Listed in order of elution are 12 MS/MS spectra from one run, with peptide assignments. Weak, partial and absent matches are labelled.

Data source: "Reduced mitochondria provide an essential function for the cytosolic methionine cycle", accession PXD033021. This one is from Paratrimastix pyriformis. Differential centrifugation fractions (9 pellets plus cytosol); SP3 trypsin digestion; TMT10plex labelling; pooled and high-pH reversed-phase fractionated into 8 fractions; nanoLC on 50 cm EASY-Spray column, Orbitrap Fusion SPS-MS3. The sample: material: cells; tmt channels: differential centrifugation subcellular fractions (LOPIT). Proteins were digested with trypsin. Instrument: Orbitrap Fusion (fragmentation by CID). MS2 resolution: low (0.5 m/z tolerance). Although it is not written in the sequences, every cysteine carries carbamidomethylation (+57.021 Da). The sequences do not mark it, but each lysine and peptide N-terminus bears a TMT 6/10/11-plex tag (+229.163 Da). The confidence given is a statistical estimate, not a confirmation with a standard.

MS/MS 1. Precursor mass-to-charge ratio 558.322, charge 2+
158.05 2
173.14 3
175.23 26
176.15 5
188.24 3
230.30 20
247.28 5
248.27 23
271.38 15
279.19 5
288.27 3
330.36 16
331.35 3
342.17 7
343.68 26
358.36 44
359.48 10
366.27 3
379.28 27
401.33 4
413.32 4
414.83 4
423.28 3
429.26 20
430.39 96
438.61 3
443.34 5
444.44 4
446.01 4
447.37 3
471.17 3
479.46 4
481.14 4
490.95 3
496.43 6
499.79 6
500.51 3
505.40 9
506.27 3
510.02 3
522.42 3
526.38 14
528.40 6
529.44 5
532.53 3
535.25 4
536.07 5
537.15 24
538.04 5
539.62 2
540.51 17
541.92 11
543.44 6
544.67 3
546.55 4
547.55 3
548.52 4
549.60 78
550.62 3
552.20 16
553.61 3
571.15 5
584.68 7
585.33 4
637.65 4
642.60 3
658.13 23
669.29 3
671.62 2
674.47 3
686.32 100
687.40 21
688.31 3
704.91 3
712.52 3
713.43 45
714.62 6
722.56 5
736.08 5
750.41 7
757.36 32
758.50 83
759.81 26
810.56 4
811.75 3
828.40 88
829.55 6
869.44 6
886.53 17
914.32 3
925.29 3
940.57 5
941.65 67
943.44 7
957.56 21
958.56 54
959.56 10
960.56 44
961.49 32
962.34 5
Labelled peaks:
- y1 +R, 175.23
- y2 +L, 288.27
- y4 +AA, 430.39
- y7 +AQE, 758.50
- b1 +Q, 358.36
- b2 +A, 429.26
- b4 +QE, 686.32
- b5 +A, 757.36
- b6 +A, 828.40
- b7 +L, 941.65
- y4-NH3, 413.32
- b3-NH3, 540.51
- b6-H2O, 810.56
- a1, 330.36
- a2, 401.33
- y5-H2O 2+ or y2-NH3, 271.38
- precursor-H2O 2+, 549.60
- b6 M+1, 829.55
Sequences that fit:
* QAQEAALR, 85%
* none of these, 15%

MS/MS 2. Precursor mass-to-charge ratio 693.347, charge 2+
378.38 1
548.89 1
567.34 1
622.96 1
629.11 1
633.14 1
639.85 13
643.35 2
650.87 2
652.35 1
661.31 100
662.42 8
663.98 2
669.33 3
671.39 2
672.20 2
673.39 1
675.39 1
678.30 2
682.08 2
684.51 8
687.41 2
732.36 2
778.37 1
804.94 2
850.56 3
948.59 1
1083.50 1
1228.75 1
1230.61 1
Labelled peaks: no ion series assigned
Sequences that fit: unassigned

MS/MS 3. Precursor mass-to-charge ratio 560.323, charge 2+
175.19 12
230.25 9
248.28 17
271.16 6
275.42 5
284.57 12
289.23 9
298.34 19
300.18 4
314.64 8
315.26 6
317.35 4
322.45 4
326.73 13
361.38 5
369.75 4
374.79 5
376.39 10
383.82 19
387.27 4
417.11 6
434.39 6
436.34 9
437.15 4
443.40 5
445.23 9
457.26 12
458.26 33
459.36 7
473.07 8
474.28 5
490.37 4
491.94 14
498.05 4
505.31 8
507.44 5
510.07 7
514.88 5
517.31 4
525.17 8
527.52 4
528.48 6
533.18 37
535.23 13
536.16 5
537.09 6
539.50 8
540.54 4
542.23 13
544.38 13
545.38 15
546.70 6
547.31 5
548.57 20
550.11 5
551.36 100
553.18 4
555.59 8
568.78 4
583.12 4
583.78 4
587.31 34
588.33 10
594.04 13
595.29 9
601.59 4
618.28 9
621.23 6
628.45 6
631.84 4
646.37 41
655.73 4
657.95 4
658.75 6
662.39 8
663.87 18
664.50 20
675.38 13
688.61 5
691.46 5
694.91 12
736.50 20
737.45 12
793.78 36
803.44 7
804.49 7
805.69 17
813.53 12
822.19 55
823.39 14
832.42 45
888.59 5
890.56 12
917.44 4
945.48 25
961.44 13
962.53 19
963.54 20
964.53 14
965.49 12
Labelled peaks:
- y1 +R, 175.19
- y3 +WL, 474.28
- y4 +I, 587.31
- y6 +SE, 803.44
- b3 +SSE, 533.18
- b4 +I, 646.37
- b5 +W, 832.42
- b6 +L, 945.48
- y2-NH3, 271.16
- y3-NH3, 457.26
- a1, 289.23
- a3, 505.31
- a4, 618.28
- precursor-H2O 2+, 551.36
- y4 M+1, 588.33
Sequences that fit:
* SSEIWLR, 60%
* none of these, 40%

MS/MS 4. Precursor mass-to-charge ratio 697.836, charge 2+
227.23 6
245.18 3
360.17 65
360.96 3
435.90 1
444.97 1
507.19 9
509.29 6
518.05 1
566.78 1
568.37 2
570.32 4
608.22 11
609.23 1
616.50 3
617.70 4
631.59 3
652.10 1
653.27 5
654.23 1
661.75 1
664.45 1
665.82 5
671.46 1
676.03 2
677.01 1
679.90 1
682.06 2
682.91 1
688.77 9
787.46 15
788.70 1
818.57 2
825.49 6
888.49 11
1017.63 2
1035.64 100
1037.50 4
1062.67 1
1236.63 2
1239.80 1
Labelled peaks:
- y3 +PED, 360.17
- y4 +F, 507.19
- y5 +T, 608.22
- b6, 787.46
- b7 +T, 888.49
- b8 +F, 1035.64
- y2-H2O, 245.18
- precursor-H2O 2+, 688.77
- y5 M+1, 609.23
Sequences that fit:
* EGNSAVTFPED, 95%

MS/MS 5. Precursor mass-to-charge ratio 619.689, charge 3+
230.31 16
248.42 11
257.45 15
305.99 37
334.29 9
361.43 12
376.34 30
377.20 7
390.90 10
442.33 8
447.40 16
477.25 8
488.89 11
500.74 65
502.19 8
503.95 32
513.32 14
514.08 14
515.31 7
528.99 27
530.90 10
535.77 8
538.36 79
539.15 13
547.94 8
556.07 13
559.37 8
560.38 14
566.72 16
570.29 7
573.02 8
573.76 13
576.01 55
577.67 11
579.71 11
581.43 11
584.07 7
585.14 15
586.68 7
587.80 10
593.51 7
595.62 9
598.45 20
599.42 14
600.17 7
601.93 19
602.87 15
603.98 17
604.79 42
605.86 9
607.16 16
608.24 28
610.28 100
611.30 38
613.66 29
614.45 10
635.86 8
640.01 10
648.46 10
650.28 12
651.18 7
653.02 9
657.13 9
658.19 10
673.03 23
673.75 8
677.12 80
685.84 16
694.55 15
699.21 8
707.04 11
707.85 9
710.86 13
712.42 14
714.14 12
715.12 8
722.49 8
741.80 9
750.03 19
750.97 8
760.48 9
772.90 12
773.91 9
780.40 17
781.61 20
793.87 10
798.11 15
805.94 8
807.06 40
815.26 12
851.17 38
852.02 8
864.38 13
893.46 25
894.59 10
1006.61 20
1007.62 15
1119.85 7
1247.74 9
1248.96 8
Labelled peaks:
- y1 +K, 376.34
- y2 +H, 513.32
- y3 +P, 610.28
- y3 2+, 305.99
- y8 2+, 603.98
- b4, 780.40
- b5 +I, 893.46
- b5 2+, 447.40
- b6 +I, 1006.61
- b6 2+, 503.95
- b7 2+ +L, 560.38
- b8 +Q, 1247.74
- b9 2+ +P, 673.03
- y3-NH3, 593.51
- y3 M+1, 611.30
- b5 M+1, 894.59
- b6 M+1, 1007.62
Sequences that fit:
* FCNEIILQPHK, 90%

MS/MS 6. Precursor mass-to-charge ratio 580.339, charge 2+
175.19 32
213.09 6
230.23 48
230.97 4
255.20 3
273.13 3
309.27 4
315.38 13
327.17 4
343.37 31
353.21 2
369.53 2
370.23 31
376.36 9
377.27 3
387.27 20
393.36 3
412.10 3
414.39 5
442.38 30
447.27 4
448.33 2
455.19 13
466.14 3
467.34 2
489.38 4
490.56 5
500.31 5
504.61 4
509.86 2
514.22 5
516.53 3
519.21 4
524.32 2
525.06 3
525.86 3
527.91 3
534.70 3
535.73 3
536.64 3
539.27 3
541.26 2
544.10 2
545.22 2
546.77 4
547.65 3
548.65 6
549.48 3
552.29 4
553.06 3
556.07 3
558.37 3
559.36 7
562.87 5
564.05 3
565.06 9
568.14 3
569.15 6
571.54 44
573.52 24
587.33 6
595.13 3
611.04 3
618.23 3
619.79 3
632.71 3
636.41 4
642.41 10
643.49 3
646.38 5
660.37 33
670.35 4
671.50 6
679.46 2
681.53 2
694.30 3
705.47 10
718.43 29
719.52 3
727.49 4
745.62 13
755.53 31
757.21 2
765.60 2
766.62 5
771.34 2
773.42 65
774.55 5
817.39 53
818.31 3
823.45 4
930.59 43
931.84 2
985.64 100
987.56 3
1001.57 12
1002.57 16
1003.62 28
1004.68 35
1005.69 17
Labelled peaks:
- y1 +R, 175.19
- y3 +PD, 387.27
- y4 +I, 500.31
- y5 +S, 587.33
- y6 +M, 718.43
- y7 +V, 817.39
- b1 +L, 343.37
- b2 +V, 442.38
- b3 +M, 573.52
- b4 +S, 660.37
- b5 +I, 773.42
- b7 +PD, 985.64
- y3-NH3, 370.23
- b4-H2O, 642.41
- b5-H2O, 755.53
- a1, 315.38
- a2, 414.39
- a5, 745.62
- precursor-H2O 2+, 571.54
- b4-H2O M+1, 643.49
- y6 M+1, 719.52
- b5 M+1, 774.55
- y7 M+1, 818.31
Sequences that fit:
* LVMSIPDR, 95%

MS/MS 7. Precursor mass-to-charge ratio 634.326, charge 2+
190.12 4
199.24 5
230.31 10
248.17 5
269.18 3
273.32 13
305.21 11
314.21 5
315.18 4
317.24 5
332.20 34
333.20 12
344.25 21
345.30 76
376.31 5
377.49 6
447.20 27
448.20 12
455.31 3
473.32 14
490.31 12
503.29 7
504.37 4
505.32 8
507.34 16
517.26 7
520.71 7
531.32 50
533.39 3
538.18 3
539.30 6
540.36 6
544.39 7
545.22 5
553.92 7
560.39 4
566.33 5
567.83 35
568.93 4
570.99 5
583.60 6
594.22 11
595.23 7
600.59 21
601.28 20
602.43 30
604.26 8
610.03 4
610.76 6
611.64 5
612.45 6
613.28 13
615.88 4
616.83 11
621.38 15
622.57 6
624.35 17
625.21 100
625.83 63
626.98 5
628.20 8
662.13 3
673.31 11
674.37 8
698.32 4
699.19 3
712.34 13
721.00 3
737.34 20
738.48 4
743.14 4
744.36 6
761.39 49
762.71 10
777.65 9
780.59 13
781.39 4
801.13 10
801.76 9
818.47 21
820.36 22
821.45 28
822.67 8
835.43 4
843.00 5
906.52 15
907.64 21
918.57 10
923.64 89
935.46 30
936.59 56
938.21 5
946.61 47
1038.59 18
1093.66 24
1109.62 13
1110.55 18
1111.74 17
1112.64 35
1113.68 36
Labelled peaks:
- y4, 507.34
- y6 +VM, 737.34
- y7 +W, 923.64
- b1 +D, 345.30
- b2 +W, 531.32
- b4 +VM, 761.39
- b5 +G, 818.47
- b6 +Q, 946.61
- b7 +F, 1093.66
- y2-NH3, 305.21
- y4-NH3, 490.31
- y5-NH3, 621.38
- y7-NH3, 906.52
- b3-H2O, 612.45
- a1, 317.24
- a2, 503.29
- a3, 602.43
- precursor-H2O 2+, 625.21
- y5-NH3 M+1, 622.57
- y6 M+1, 738.48
Sequences that fit:
* DWVMGQFR, 80%
* none of these, 20%

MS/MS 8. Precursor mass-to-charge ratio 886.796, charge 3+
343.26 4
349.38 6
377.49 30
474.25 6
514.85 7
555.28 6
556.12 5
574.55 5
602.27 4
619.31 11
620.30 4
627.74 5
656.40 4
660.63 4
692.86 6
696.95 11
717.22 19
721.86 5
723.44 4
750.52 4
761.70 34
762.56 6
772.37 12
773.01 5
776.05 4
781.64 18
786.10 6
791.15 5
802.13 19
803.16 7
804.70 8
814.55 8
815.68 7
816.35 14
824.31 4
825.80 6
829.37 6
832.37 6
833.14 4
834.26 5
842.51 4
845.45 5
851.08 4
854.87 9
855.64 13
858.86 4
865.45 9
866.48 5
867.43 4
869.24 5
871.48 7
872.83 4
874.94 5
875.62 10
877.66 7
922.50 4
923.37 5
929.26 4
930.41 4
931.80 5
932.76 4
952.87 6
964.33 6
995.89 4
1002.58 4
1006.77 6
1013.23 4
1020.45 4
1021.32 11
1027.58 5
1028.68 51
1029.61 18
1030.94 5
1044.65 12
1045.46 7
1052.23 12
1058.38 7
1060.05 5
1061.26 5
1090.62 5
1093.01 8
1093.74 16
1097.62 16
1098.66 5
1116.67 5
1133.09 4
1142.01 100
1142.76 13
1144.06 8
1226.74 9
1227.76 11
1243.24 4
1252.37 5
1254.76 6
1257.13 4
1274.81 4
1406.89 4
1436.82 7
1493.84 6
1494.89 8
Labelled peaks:
- y5, 619.31
- y9, 1028.68
- y13 2+, 717.22
- y14 2+ +E, 781.64
- y19 2+, 1044.65
- y19 3+, 696.95
- y20 2+ +P, 1093.01
- y21 2+ +P, 1142.01
- y21 3+, 761.70
- b1 +F, 377.49
- b2 +P, 474.25
- b8, 1097.62
- b9 +E, 1226.74
- b11 +PL, 1436.82
- b12 +G, 1493.84
- b13 2+ +H, 816.35
- b14-H2O 2+, 855.64
- a1, 349.38
- y5 M+1, 620.30
- y9 M+1, 1029.61
- b8 M+1, 1098.66
Sequences that fit:
* FPPPPGCDEPLGHPQALPLFSR, 95%

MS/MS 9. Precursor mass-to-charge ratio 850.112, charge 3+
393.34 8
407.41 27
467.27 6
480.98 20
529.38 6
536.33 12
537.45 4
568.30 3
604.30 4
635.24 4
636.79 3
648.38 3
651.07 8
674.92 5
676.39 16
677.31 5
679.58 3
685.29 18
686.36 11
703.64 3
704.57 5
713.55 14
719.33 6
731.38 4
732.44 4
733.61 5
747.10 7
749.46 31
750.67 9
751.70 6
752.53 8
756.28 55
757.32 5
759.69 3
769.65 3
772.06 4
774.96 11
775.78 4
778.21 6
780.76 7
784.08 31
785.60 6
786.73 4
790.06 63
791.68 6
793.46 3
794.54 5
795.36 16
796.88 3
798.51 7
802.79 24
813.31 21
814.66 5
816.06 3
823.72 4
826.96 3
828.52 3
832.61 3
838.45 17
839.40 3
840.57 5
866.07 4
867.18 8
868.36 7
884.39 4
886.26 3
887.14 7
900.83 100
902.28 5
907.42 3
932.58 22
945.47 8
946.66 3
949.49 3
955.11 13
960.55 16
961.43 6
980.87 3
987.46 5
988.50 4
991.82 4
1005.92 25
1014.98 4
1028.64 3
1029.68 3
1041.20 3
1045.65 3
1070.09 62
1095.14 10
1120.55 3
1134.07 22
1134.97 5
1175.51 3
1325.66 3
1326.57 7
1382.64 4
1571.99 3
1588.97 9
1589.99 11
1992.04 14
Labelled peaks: no ion series assigned
Sequences that fit: no reliable match

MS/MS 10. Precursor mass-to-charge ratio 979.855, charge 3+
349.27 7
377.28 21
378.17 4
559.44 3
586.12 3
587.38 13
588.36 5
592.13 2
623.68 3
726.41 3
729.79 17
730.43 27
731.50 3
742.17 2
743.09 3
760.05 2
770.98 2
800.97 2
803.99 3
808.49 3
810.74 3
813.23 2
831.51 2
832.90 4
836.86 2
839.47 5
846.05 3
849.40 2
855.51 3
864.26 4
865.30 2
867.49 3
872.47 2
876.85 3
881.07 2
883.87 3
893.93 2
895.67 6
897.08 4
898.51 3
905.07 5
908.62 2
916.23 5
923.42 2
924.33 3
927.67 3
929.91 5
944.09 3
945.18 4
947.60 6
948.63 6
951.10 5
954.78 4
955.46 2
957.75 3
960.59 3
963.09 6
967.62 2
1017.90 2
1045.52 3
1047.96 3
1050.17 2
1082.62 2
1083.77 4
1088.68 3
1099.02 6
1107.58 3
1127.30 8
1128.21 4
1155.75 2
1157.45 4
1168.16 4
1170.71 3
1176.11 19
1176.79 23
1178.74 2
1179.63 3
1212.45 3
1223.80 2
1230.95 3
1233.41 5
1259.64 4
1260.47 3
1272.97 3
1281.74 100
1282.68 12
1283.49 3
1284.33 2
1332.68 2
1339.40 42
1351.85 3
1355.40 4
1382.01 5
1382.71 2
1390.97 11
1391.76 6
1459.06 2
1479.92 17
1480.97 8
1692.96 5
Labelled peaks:
- y10, 960.59
- y11 +F, 1107.58
- y12 +A, 1178.74
- y15 +ETA, 1479.92
- b3 +FPL, 587.38
- b11, 1459.06
- b11 2+, 730.43
- b19 2+, 1127.30
- a1, 349.27
- a3, 559.44
- y3 or b1, 377.28
- y23 2+ or b20 2+, 1176.11
- y15 M+1, 1480.97
Sequences that fit:
* FPLPPLPVRPDETAAFFAGPGGPDSR, 90%

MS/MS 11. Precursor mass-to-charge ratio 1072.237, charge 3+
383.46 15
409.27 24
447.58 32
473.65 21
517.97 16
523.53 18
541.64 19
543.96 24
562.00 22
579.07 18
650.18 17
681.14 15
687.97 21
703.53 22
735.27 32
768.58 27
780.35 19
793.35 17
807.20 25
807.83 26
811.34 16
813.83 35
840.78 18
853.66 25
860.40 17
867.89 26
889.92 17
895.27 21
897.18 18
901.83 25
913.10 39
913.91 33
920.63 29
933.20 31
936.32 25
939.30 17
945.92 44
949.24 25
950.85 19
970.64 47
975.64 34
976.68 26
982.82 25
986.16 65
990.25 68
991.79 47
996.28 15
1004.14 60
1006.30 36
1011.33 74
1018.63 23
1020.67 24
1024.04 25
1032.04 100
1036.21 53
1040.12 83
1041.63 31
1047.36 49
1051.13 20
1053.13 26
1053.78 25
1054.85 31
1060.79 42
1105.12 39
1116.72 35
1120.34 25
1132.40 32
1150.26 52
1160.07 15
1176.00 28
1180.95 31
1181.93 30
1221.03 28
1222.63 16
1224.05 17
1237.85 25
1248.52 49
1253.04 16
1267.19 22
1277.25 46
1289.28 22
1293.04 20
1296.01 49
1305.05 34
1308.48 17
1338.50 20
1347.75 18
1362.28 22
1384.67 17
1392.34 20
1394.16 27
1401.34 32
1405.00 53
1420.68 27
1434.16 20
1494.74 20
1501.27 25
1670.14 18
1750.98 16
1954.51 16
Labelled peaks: no ion series assigned
Sequences that fit: no peptide assigned

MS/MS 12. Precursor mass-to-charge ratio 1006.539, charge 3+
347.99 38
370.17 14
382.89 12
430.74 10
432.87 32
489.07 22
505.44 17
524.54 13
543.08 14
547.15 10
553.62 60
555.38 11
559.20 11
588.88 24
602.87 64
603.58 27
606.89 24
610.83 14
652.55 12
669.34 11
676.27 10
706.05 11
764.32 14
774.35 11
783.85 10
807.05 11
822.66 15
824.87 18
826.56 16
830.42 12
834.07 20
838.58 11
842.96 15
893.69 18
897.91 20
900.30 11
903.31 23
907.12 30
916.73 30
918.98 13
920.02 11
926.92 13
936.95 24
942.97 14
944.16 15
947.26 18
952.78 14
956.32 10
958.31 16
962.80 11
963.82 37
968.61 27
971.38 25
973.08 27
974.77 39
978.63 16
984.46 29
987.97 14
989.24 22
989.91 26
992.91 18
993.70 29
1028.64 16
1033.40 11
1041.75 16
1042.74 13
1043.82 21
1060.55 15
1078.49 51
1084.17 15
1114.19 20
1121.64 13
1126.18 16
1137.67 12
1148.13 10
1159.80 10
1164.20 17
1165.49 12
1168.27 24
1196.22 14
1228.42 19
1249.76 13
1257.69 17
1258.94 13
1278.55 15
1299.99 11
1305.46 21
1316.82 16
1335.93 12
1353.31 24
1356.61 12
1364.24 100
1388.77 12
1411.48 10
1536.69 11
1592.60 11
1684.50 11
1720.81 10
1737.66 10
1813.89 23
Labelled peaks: no ion series assigned
Sequences that fit: unknown